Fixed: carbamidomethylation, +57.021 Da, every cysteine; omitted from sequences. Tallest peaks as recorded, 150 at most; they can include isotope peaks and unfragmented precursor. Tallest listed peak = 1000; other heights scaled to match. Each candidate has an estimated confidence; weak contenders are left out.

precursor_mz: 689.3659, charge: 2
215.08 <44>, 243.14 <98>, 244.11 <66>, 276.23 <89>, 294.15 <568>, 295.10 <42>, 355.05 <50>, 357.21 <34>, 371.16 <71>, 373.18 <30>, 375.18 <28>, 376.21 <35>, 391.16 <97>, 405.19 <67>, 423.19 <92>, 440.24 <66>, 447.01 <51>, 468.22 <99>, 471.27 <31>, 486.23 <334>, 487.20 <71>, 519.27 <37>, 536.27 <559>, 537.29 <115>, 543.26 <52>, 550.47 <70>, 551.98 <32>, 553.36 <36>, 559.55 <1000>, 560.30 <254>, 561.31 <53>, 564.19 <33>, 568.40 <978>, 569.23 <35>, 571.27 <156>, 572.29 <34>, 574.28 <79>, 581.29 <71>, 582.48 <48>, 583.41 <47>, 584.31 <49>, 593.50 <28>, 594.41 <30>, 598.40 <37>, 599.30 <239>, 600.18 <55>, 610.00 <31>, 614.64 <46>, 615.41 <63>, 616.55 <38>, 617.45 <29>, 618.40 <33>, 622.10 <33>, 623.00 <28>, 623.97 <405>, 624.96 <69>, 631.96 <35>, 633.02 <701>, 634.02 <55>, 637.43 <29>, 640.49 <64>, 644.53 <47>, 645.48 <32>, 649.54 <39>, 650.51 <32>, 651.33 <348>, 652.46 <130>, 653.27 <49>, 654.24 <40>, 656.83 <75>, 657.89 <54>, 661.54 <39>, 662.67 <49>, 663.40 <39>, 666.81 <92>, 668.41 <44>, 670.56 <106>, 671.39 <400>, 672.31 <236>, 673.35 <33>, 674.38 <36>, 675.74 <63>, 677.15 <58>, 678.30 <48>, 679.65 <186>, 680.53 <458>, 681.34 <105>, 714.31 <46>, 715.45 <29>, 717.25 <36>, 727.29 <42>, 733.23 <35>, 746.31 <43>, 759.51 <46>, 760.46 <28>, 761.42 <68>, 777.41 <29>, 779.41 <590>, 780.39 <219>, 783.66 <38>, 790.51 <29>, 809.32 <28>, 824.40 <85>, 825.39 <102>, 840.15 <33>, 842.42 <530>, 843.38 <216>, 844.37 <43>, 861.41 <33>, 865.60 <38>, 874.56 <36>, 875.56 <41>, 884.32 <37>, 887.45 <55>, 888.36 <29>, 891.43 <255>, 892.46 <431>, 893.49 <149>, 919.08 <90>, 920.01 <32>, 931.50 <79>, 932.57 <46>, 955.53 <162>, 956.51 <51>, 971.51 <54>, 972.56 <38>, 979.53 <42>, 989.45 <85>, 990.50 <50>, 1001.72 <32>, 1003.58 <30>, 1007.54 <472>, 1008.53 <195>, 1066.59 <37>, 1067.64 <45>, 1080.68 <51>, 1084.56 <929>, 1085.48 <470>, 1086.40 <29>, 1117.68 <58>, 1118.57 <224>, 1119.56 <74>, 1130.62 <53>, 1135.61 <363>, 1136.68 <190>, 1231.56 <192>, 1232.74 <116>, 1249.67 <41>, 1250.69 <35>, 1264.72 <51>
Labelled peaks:
243.14 → b2
276.23 → y2-H2O
294.15 → y2
371.16 → b3
405.19 → y3-H2O
423.19 → y3
468.22 → b4-H2O
486.23 → b4
487.20 → b4 isotope
519.27 → y4-NH3
536.27 → y4
537.29 → y4 isotope
568.40 → y9 2+
571.27 → a5
581.29 → b5-H2O
599.30 → b5
600.18 → b5 isotope
633.02 → y10 2+
651.33 → y5
652.46 → y5 isotope
680.53 → precursor-H2O 2+
761.42 → y6-H2O
779.41 → y6
780.39 → y6 isotope
824.40 → b7-H2O
825.39 → b7-NH3
842.42 → b7
843.38 → b7 isotope
892.46 → y7
893.49 → y7 isotope
955.53 → b8
956.51 → b8 isotope
989.45 → y8-H2O
1007.54 → y8
1008.53 → y8 isotope
1066.59 → b9-H2O
1084.56 → b9
1085.48 → b9 isotope
1118.57 → y9-NH3
1119.56 → y9-NH3 isotope
1135.61 → y9
1136.68 → y9 isotope
1231.56 → b10
1232.74 → b10 isotope
1264.72 → y10
Candidates: {"IEQDIKDLEFK": "confident, 99%"}
Mods: none
Molecular formula: C62H100N14O21
Matched intensity: 61%
Bonds covered: 10 of 10
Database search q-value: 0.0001
Organism: Chlamydomonas reinhardtii
Measured neutral mass: 1376.717 Da
Order taken from the database: none

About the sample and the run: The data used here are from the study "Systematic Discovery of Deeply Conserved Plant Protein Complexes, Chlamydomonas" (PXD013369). organism=Chlamydomonas reinhardtii. Native lysis (liquid N2 grinding, freeze-thaw, NP40 buffer, sonication) or CelLytic PN nuclear extraction; SEC (BioSep-SEC-s4000) or mixed-bed ion exchange (PolyWAX-PolyWAX-PolyCAT); trypsin digestion (SP3 or in solution); C18 desalting; 75 min topspeed CID LC-MS/MS on Orbitrap Fusion or Fusion Lumos. The sample: run type: fraction series; material: whole cells; fraction: 50. Protein digestion was performed with trypsin. Fragmented by CID. Fragment tolerance: 0.5 m/z.